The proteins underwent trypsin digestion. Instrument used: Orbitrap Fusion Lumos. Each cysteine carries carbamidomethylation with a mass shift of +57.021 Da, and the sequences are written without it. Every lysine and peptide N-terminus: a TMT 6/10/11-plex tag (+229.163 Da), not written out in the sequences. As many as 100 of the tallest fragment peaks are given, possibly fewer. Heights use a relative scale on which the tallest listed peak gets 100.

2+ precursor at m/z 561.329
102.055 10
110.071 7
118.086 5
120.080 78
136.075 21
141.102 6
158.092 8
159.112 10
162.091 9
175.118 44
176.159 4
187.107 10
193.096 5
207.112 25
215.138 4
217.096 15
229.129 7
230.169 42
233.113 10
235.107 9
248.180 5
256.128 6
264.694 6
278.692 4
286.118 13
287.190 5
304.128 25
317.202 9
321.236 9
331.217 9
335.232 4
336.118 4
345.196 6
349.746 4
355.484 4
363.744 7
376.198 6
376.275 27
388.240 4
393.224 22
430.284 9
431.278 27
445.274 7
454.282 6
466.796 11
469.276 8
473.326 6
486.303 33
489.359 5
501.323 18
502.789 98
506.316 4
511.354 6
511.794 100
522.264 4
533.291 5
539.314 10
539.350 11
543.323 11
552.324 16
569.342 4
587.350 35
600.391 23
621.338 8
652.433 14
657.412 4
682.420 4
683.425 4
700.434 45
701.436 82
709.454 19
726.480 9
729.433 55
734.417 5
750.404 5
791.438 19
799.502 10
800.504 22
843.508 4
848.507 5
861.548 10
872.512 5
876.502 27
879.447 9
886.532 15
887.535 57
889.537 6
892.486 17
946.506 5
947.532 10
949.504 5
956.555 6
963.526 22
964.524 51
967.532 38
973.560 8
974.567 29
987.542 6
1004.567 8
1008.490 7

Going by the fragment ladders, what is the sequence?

The precursor sits at m/z 561.329 with charge 2+, so the neutral mass is 1120.643 Da.

The y ladder begins at 19.018 (water plus a proton) and is read from the C-terminus:
y1 175.118: +156.100 = R
y3 393.224: +218.106 = a gap that may be A + F (this step gives no order)
y4 522.264: +129.040 = E
y5 621.338: +99.074 = V
y6 734.417: +113.079 = L/I
y7 791.438: +57.021 = G
Final y -> MH+: 330.21 = T with the terminal +229.16

From a start of one proton (1.007), the b ions read from the N-terminal end:
b1 331.217: +330.210 = T with the terminal +229.16
b2 388.240: +57.023 = G
b3 501.323: +113.083 = L/I
b4 600.391: +99.068 = V
b5 729.433: +129.042 = E
b6 876.502: +147.069 = F
b7 947.532: +71.030 = A
From: last b ion; to: whole peptide (MH+ - H2O); difference: 156.11 = R

TGLVEFAR is the matched peptide, and its calculated mass is 1120.644 Da. Telling L from I takes more than these masses.

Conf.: 99%
Ions assigned: a5 701.436; imm. F 120.080; b5 729.433; y1 175.118; cleaved tag 230.169; b6 876.502; b4 600.391; y3 393.224; y7 791.438; b3 501.323; parent-H2O^2+ 552.324; imm. E 102.055; b7 947.532; b1 331.217; y5 621.338; y1-NH3 158.092; y2-NH3 229.129; y3-NH3 376.198; a3 473.326; a6 848.507; y6 734.417; y4 522.264; b2 388.240